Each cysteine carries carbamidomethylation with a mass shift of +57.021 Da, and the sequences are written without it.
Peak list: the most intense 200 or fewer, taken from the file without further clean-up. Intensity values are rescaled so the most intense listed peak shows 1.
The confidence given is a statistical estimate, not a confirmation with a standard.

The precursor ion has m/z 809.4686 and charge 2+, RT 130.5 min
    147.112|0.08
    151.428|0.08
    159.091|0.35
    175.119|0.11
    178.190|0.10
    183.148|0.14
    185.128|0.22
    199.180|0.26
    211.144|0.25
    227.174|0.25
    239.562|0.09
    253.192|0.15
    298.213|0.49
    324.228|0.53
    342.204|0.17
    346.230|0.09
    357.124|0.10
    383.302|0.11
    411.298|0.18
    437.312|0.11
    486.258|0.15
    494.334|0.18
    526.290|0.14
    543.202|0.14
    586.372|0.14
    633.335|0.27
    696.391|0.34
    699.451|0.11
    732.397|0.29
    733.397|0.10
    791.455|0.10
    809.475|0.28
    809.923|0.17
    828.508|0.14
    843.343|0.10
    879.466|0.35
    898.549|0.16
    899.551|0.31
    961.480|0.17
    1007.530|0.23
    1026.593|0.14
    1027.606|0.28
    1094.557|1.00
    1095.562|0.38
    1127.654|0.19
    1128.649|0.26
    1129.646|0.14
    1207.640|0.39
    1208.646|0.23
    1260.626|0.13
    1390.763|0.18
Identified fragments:
mz,ion
175.119,y1
633.335,y6
732.397,y7
879.466,y8
1007.530,y9
1094.557,y10
1207.640,y11
185.128,b2
298.213,b3
411.298,b4
383.302,a4
733.397,y7 isotope
1095.562,y10 isotope
1208.646,y11 isotope
Matches:
1. LALLLSQFVGSQSVR, probability 0.99
Modified residues: none
Formula: C73H124N20O21
Calculated monoisotopic mass: 1616.9250 Da
Precursor error: -1.4 ppm
Cleavages seen: 9 of 14
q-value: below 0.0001
Protein match: Nuclear pore complex protein Nup98-Nup96 (NUP98, P52948)
Position in protein: 1358-1372
Species: Homo sapiens
Probable co-eluting peptide: LLDFTQAQILQGLR (2+, m/z 808.46): b2 227.174, b3 342.204, y6 699.451, y8 898.549, y10 1127.654

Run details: The analysed material came from Homo sapiens. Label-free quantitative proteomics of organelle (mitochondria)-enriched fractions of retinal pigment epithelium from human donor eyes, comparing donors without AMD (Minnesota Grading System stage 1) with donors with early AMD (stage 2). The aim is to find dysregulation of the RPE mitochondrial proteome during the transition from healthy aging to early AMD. The sample: material: retinal pigment epithelium, organelle-enriched fraction; clinical group: early AMD (Minnesota Grading System stage 2). Enzyme used for proteolysis: trypsin. The data come from Orbitrap Fusion Lumos.